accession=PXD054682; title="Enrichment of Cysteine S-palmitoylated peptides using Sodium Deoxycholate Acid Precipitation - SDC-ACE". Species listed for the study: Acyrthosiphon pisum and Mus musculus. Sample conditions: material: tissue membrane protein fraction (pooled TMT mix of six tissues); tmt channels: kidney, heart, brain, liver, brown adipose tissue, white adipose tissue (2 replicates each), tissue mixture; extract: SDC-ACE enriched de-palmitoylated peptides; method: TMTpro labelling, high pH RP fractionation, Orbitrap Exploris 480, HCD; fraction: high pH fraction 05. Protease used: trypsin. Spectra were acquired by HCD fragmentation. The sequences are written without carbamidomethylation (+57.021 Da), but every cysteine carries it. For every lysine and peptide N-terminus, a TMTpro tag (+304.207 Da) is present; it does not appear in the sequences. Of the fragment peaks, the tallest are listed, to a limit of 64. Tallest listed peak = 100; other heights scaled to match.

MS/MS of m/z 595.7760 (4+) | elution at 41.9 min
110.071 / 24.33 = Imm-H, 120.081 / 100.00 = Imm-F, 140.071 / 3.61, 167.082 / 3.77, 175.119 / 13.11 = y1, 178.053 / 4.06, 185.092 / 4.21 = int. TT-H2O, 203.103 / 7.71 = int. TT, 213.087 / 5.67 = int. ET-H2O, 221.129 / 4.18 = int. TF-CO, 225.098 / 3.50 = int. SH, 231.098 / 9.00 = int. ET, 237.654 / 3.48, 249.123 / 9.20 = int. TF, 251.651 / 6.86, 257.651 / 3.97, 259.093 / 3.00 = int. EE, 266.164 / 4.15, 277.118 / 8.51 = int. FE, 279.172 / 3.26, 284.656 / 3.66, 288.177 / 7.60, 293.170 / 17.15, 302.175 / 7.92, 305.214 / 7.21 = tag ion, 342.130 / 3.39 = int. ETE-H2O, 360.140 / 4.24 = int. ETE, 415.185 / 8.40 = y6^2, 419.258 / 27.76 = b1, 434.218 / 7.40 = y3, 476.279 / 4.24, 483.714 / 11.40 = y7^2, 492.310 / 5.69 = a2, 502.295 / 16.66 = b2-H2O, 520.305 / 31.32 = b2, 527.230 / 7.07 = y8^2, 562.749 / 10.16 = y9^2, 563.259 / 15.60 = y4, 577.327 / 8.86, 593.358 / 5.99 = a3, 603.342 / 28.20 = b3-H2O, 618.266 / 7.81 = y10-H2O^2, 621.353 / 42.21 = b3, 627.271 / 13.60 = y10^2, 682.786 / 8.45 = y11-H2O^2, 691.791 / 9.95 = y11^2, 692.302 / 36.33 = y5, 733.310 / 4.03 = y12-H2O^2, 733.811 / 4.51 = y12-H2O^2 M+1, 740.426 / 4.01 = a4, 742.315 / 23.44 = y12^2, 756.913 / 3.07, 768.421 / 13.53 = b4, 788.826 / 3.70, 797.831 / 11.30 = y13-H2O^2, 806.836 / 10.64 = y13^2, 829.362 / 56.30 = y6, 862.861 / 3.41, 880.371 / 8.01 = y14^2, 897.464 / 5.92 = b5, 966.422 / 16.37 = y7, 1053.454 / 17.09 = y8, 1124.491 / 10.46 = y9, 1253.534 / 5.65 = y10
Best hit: NTTFETEEASHHEECVR [0.99]
Modified residues: only the fixed ones
Elemental formula: C92[13C]7H151N27[15N]2O37S
Monoisotopic mass: 2379.0722 Da
Mass error: +1.1 ppm
Backbone bonds with an ion: 15 of 16
Taxon: Mus musculus
Cleavage: one end was not made by the enzyme
Order not fixed by the main ion series: C15-V16